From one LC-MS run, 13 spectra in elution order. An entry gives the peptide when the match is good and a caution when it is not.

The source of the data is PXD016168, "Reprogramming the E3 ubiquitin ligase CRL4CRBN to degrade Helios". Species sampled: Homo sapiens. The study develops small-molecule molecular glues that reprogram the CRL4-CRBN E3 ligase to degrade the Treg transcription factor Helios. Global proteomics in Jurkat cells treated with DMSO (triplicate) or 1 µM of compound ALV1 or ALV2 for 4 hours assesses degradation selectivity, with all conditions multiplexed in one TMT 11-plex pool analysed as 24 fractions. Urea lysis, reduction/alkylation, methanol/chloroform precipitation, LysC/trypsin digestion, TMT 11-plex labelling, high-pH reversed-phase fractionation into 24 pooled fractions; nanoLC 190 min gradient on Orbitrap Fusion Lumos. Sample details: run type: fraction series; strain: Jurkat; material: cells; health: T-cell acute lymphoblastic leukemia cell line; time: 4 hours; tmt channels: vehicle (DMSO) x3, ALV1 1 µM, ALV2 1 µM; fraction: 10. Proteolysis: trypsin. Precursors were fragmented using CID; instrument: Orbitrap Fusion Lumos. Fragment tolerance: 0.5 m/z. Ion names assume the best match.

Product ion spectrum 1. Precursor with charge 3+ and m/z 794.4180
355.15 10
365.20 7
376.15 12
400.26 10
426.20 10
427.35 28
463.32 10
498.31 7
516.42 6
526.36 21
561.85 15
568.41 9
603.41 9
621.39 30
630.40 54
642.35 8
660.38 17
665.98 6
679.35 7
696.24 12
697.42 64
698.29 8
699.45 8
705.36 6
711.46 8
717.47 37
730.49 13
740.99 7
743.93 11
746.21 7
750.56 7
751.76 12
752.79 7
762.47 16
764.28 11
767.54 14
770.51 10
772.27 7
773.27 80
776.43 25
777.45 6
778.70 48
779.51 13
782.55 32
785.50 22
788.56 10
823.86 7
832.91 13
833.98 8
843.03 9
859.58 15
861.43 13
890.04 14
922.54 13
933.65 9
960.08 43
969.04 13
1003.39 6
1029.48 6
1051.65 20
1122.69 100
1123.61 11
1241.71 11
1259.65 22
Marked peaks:
ion	m/z
y1	376.15
b2	400.26
y2-18	427.35
y3-18	498.31
y3	516.42
b4	568.41
y4	603.41
y12-18^2+	621.39
y12^2+	630.40
y5	660.38
y13^2+	665.98
b5-18	679.35
b5	697.42
b5 isotope	698.29
b12^2+	711.46
y6	717.47
y14^2+	730.49
y7-18	770.51
b6-18	776.43
b6-18 isotope	777.45
y15-18^2+	785.50
b15-18^2+	823.86
b15^2+	832.91
y16^2+	843.03
y8	859.58
b16^2+	861.43
b17^2+	890.04
b7	922.54
b18^2+	933.65
b19-18^2+	960.08
b19^2+	969.04
b20^2+	1003.39
y10-18	1029.48
b8	1051.65
b9	1122.69
b9 isotope	1123.61
y12	1259.65
Candidate sequences:
1. (tmt)-VAPAEPQEAPDSTAAGGSAS(-h2o)K(tmt) [probable]
Monoisotopic mass: 2380.2276 Da
Error: +1.9 ppm
Explained intensity: 63%
Protein match: Triokinase/FMN cyclase (TKFC, Q3LXA3)

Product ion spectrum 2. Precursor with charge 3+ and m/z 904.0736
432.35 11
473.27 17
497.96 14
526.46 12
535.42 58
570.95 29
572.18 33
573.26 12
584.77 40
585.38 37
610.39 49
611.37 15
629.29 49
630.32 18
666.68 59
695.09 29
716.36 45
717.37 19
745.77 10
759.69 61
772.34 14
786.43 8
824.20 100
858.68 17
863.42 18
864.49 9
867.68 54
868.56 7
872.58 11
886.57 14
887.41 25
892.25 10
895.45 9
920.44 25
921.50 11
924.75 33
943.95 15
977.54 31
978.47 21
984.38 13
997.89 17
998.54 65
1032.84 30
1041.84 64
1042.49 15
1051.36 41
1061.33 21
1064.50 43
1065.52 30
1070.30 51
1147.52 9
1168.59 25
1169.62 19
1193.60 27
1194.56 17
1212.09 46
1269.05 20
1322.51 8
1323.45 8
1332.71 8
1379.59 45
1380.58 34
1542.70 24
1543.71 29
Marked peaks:
ion	m/z
y8^2+ or b6-18^2+	432.35
b2	473.27
b8^2+	535.42
y5	572.18
y5 isotope	573.26
b9^2+	584.77
b3	610.39
b3 isotope	611.37
y6	629.29
y6 isotope	630.32
b10^2+	666.68
b11^2+	695.09
y7	716.36
y7 isotope	717.37
b12^2+	759.69
b13^2+	824.20
y8	863.42
y8 isotope	864.49
b14^2+	867.68
y9	920.44
y9 isotope	921.50
b16^2+	924.75
y10	977.54
y10 isotope	978.47
b17^2+	997.89
b18^2+	1041.84
y21^2+	1051.36
y11	1064.50
y11 isotope	1065.52
b19^2+	1070.30
b9	1168.59
b9 isotope	1169.62
y12	1193.60
y12 isotope	1194.56
b23^2+	1269.05
y13	1322.51
y13 isotope	1323.45
y14	1379.59
y14 isotope	1380.58
y15	1542.70
y15 isotope	1543.71
Candidate sequences:
1. (tmt)-QDHPSSMGVYGQ(deam)ESGGFSGPGENR [probable]
Monoisotopic mass: 2709.1928 Da
Error: +2.3 ppm
Explained intensity: 75%
Protein match: RNA-binding protein EWS (EWSR1, Q01844)

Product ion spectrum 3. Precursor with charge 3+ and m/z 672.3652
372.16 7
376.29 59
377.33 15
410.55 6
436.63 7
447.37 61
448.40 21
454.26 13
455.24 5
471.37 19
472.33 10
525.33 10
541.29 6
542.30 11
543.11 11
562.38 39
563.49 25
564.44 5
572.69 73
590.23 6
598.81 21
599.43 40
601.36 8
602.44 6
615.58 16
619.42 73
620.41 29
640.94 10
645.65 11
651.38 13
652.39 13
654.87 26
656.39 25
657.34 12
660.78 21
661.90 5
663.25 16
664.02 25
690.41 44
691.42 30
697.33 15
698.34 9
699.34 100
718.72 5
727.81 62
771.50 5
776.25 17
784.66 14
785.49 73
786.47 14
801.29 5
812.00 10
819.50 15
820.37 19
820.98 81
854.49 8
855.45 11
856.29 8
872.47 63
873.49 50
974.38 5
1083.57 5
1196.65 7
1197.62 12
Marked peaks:
ion	m/z
b2	372.16
y1	376.29
y1 isotope	377.33
y6^2+	410.55
y2	447.37
y2 isotope	448.40
b3	471.37
b10^2+	542.30
y3	562.38
y10^2+	572.69
b11^2+	598.81
y4-18	601.36
y4	619.42
y4 isotope	620.41
b5	656.39
b5 isotope	657.34
b12^2+	663.25
y5	690.41
b13^2+	699.34
b14^2+	727.81
b6	785.49
b6 isotope	786.47
y6	819.50
b16^2+	820.37
b7-18	854.49
b7-17	855.45
b7-17 isotope	856.29
b7	872.47
b10	1083.57
b11	1196.65
Candidate sequences:
1. (tmt)-AAVGQESPGGLEAGN(deam)AK(tmt) [probable]
Monoisotopic mass: 2014.0737 Da
Error: +0.0 ppm
Explained intensity: 63%
Protein match: Sister chromatid cohesion protein PDS5 homolog A (PDS5A, Q29RF7)

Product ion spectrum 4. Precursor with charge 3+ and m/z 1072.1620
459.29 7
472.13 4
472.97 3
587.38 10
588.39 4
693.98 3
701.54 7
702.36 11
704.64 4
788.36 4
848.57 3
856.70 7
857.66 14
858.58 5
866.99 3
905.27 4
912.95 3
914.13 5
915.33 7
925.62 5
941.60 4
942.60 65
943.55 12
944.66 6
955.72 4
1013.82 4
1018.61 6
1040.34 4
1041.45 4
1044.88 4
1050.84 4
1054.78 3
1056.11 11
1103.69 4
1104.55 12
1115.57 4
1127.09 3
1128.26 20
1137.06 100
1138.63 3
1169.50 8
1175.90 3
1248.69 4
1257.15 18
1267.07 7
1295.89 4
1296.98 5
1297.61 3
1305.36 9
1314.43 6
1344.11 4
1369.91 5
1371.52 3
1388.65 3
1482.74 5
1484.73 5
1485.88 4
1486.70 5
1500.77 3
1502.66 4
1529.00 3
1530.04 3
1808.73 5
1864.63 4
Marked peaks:
ion	m/z
b2	459.29
y3 or b3	587.38
y12^2+	693.98
y4	701.54
b4	702.36
y5	788.36
y16^2+	912.95
y7-17	925.62
y7	942.60
y7 isotope	943.55
y19-18^2+	1104.55
b18-18^2+	1128.26
b18^2+	1137.06
y21^2+	1257.15
y13-17	1482.74
b10-18	1486.70
Candidate sequences:
1. (tmt)-NDQDTWDYTNPNLSGQGDPGSNPNK(tmt) with a sodium ion in place of a proton (+21.982 Da); the site is not settled [uncertain]

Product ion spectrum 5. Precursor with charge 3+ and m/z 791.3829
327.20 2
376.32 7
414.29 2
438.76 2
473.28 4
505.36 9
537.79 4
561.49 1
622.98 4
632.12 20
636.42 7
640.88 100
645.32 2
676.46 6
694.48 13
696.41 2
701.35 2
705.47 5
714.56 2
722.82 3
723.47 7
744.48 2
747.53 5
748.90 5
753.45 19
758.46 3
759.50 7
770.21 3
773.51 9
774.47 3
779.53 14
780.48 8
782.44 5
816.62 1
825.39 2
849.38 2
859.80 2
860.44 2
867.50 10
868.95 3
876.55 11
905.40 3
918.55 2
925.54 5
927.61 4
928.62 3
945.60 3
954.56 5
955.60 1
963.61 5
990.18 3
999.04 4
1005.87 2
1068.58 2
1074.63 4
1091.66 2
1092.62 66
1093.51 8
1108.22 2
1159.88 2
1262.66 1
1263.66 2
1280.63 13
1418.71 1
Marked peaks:
ion	m/z
y1	376.32
y2	505.36
y10-18^2+	632.12
y3	636.42
y10^2+	640.88
b4	676.46
y4	723.47
b12-18^2+	744.48
b5	747.53
y12^2+	748.90
b12^2+	753.45
y6	867.50
b15^2+	868.95
b6	876.55
b16-18^2+	925.54
b7-18	945.60
y7	954.56
y7 isotope	955.60
b7	963.61
b17-18^2+	990.18
b17^2+	999.04
y8	1068.58
b8-18	1074.63
b8	1092.62
b8 isotope	1093.51
y10-17	1263.66
y10	1280.63
b11	1418.71
Candidate sequences:
1. (tmt)-IAFDAESEPN(deam)NSSGSMEK(tmt) [favoured]
2. (tmt)-IAFDAESEPNN(deam)SSGSMEK(tmt) [outside chance]
The site of the modification is ambiguous.
Protein match: Engulfment and cell motility protein 1 (ELMO1, Q92556)

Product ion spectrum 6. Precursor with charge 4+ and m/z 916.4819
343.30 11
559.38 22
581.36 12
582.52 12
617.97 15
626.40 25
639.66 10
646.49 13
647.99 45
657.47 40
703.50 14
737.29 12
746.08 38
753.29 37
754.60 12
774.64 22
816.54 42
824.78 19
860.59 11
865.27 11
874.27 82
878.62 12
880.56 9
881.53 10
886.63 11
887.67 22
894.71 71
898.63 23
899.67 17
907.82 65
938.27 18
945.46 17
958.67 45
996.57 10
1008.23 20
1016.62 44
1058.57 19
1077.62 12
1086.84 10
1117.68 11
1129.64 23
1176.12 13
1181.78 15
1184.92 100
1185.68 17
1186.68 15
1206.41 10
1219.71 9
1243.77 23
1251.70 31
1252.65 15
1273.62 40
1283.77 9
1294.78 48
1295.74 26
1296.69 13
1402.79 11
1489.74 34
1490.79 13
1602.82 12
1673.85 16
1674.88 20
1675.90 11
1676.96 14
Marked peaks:
ion	m/z
y11^2+	626.40
b10^2+	647.99
b4	657.47
y14^2+	746.08
y6	753.29
b5	754.60
y7	881.53
y17^2+	894.71
y18^2+	958.67
y8	996.57
y19^2+	1008.23
b9	1181.78
y22^2+	1184.92
y11	1251.70
y11 isotope	1252.65
b10	1294.78
b10 isotope	1295.74
y30^2+	1602.82
y16-17	1673.85
y16-17 isotope	1674.88
Candidate sequences:
1. (tmt)-QTPTPPTTQLPQQ(deam)VQPSLPAAPSADQPQQQPR [outside chance]
2. (tmt)-QTPTPPTTQLPQ(deam)QVQPSLPAAPSADQPQQQPR [outside chance]
3. (tmt)-QTPTPPTTQLPQQVQPSLPAAPSADQPQQQPR isolated at M+1 [outside chance]
4. (tmt)-QTPTPPTTQLPQQVQ(deam)PSLPAAPSADQPQQQPR [outside chance]

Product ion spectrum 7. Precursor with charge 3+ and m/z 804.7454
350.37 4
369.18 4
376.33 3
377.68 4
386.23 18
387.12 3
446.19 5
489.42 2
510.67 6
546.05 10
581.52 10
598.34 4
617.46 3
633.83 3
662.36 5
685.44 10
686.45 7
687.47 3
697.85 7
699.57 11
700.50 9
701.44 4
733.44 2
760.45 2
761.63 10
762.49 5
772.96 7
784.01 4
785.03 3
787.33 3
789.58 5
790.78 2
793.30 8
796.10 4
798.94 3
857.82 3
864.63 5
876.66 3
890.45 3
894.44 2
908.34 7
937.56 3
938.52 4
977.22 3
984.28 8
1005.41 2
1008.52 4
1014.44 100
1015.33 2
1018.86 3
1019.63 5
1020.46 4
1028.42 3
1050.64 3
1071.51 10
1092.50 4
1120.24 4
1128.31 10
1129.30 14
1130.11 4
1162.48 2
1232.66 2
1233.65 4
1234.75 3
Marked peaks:
ion	m/z
y3	386.23
y3 isotope	387.12
b2	446.19
y5	598.34
b4	662.36
y19^3+	699.57
b5 or y14^2+	761.63
b6	890.45
y18^2+	984.28
b17^2+	1014.44
b7	1019.63
b7 isotope	1020.46
b18^2+	1071.51
b10	1232.66
Candidate sequences:
1. (tmt)-SESEVEEAAAIIAQ(deam)RPDNPR [probable]
Monoisotopic mass: 2411.2131 Da
Error: +0.5 ppm
Explained intensity: 45%
Protein match: Drebrin (DBN1, Q16643)

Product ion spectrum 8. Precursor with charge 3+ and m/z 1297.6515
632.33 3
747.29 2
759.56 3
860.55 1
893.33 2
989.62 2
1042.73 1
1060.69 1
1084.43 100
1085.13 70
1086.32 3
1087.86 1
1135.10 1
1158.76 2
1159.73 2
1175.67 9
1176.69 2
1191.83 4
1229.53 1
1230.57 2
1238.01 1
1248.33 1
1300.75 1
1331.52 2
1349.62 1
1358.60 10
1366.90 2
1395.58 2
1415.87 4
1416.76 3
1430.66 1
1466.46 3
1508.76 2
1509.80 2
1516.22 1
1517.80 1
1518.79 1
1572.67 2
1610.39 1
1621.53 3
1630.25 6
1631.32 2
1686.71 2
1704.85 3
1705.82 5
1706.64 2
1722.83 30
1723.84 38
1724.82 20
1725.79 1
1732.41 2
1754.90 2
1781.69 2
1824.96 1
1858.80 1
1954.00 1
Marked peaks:
ion	m/z
y6	632.33
y24^2+	1084.43
y12	1158.76
y12 isotope	1159.73
b10	1175.67
b10 isotope	1176.69
y26^2+	1191.83
b26^2+	1331.52
y29^2+	1358.60
b27^2+	1366.90
b30^2+	1466.46
b15-18	1704.85
b15	1722.83
y38^2+	1781.69
Candidate sequences:
1. (tmt)-VVTTSANSAN(deam)GYILTSQGAAGGSHDAAGAAVLDLGSEAR isolated at M+1 [probable]
Monoisotopic mass: 3888.9293 Da
Explained intensity: 46%
Protein match: Forkhead box protein K1 (FOXK1, P85037)

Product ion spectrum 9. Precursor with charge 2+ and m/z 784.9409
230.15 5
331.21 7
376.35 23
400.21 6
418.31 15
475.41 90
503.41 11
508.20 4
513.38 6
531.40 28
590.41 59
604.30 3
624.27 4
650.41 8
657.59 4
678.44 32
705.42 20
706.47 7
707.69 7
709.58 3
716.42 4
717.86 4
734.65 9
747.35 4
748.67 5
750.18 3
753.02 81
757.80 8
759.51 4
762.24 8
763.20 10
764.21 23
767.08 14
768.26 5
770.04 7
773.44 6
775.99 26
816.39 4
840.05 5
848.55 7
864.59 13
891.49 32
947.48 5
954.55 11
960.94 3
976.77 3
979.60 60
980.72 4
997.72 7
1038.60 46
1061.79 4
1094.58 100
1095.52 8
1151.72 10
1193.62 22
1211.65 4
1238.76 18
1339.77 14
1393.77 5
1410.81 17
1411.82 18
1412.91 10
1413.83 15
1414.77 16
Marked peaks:
ion	m/z
b1	331.21
y1	376.35
b2-18	400.21
b2	418.31
y2	475.41
a3	503.41
b3-18	513.38
b3	531.40
y3	590.41
a4	650.41
b4	678.44
y4	705.42
y4 isotope	706.47
precursor-18^2+	775.99
b5	864.59
y5	891.49
b6	979.60
b6 isotope	980.72
y6	1038.60
b7	1094.58
b7 isotope	1095.52
y7	1151.72
b8	1193.62
y8	1238.76
Candidate sequences:
1. (tmt)-TSIFWN(deam)DVK(tmt) [secure]
Monoisotopic mass: 1567.8652 Da
Error: +1.3 ppm
Explained intensity: 63%
Protein match: Eukaryotic translation initiation factor 3 subunit B (EIF3B, P55884)

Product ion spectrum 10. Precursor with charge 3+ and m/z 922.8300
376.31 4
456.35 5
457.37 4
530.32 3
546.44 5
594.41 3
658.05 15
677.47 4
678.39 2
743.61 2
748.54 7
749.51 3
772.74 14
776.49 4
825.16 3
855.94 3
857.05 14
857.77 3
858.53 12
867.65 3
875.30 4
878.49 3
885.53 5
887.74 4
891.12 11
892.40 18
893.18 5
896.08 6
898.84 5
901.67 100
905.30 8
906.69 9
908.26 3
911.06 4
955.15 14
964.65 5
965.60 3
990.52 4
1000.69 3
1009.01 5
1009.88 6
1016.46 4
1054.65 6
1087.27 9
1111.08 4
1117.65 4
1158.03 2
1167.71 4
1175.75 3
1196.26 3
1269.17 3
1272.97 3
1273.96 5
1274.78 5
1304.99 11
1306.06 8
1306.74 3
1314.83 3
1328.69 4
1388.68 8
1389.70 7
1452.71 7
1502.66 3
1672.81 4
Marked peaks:
ion	m/z
y1	376.31
y3	546.44
b4	677.47
y5	748.54
y5 isotope	749.51
b5	776.49
b13^2+	825.16
y6	885.53
y14-18^2+	892.40
y14^2+	901.67
b7	964.65
b7 isotope	965.60
b16^2+	1009.88
y7	1016.46
y8	1117.65
b10	1273.96
b10 isotope	1274.78
Candidate sequences:
1. (tmt)-QGVYVTSPLVNNFTMHSDLGK(tmt) isolated at M+1 [favoured]
2. (tmt)-Q(deam)GVYVTSPLVNNFTMHSDLGK(tmt) [outside chance]
3. (tmt)-QGVYVTSPLVN(deam)NFTMHSDLGK(tmt) [outside chance]
Either deamidation, or the instrument picked a heavier isotope.
Protein match: Vacuolar protein sorting-associated protein 37A (VPS37A, Q8NEZ2)

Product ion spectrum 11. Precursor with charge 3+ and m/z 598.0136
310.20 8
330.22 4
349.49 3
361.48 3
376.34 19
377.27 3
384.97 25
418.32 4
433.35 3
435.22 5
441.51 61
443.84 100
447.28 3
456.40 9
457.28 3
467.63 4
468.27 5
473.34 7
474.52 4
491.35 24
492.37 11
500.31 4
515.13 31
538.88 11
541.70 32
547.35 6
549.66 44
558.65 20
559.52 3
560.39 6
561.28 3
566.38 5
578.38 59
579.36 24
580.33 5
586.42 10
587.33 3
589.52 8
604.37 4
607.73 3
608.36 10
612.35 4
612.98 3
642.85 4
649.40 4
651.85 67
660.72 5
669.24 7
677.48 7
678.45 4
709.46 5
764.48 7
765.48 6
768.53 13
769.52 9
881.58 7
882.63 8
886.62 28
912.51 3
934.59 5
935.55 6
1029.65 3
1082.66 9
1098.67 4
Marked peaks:
ion	m/z
y1	376.34
y1 isotope	377.27
b6^2+	384.97
b7^2+	441.51
y6^2+	456.40
y2-18	473.34
y2	491.35
y2 isotope	492.37
b8^2+	515.13
b9-18^2+	549.66
b9^2+	558.65
y3-18	560.39
y3-18 isotope	561.28
b4-18	566.38
y3	578.38
y3 isotope	579.36
b11^2+	651.85
y4	677.48
y5	764.48
b6	768.53
b7	881.58
b9-17	1098.67
Candidate sequences:
1. (tmt)-APGQ(deam)LALFSVSDK(tmt) [probable]
Monoisotopic mass: 1791.0184 Da
Error: +0.3 ppm
Explained intensity: 56%
Protein match: Bifunctional purine biosynthesis protein ATIC (ATIC, P31939)

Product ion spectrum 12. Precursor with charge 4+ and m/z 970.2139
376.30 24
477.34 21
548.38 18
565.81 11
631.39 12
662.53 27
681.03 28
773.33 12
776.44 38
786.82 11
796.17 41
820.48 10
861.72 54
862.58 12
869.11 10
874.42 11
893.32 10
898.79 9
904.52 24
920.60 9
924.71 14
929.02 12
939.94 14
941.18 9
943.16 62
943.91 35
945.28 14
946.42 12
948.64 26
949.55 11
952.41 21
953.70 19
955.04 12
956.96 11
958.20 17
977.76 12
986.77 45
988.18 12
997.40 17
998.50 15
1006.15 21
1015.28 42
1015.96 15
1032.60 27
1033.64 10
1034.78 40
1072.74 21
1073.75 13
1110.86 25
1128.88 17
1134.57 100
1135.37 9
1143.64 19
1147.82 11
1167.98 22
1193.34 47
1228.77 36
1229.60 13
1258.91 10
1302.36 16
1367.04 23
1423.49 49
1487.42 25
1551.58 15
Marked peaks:
ion	m/z
y1	376.30
y2	477.34
y3	548.38
b8^2+	565.81
b9^2+	631.39
y4	662.53
b10^2+	681.03
y5	776.44
b12^2+	796.17
b13^2+	861.72
y6	904.52
b14^2+	943.16
y15^2+	953.70
b15^2+	986.77
y16-18^2+	988.18
b16-18^2+	1006.15
b16^2+	1015.28
y7	1032.60
y7 isotope	1033.64
b18-18^2+	1134.57
b18^2+	1143.64
b19^2+	1193.34
b20^2+	1228.77
b21^2+	1302.36
b23^2+	1423.49
b24^2+	1487.42
Candidate sequences:
1. (tmt)-GVVTEYHDMVTEMYSGPC(cam)VAM(ox)EIQQNNATK(tmt) isolated at M+1 [probable]
Monoisotopic mass: 3875.8244 Da
Explained intensity: 59%
Protein match: Nucleoside diphosphate kinase homolog 7 (NME7, Q9Y5B8)

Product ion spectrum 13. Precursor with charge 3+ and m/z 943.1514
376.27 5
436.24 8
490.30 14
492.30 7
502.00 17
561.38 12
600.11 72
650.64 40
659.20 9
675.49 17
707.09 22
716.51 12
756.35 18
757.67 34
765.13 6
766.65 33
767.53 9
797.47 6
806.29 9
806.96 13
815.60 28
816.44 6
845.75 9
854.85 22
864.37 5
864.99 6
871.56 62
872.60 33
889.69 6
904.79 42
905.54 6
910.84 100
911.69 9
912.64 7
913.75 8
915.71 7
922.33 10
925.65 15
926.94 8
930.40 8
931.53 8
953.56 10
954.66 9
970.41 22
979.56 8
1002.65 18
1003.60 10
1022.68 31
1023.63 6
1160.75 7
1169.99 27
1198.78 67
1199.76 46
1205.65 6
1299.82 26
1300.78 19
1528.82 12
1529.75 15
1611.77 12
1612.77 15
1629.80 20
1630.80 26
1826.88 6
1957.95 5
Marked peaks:
ion	m/z
y1	376.27
y3	490.30
y8^2+	502.00
y4	561.38
y10^2+	600.11
y11^2+	650.64
y5	675.49
y12^2+	707.09
y13^2+	757.67
b12^2+	765.13
b13-98^2+	766.65
y14^2+	806.29
b13^2+	815.60
y15-18^2+	845.75
y15^2+	854.85
y7	871.56
y7 isotope	872.60
b15-18^2+	904.79
precursor-98^3+	910.84
b15^2+	913.75
a7	925.65
b16-98^2+	930.40
b7	953.56
y8	1002.65
y8 isotope	1003.60
b8-98	1022.68
b8-98 isotope	1023.63
b20-18^2+	1160.75
b20^2+	1169.99
y10	1198.78
y10 isotope	1199.76
y11	1299.82
y11 isotope	1300.78
b12	1528.82
b13-18	1611.77
b13-18 isotope	1612.77
b13	1629.80
Candidate sequences:
1. (tmt)-EGSYSSLS(ph)PPTLTPVMPVNAGGK(tmt) [uncertain]
2. (tmt)-EGS(ph)YSSLSPPTLTPVMPVNAGGK(tmt) [outside chance]
3. (tmt)-EGSYS(ph)SLSPPTLTPVMPVNAGGK(tmt) [outside chance]
4. (tmt)-EGSYSS(ph)LSPPTLTPVMPVNAGGK(tmt) [outside chance]
The site of the modification is ambiguous.
Protein match: Probable JmjC domain-containing histone demethylation protein 2C (JMJD1C, Q15652)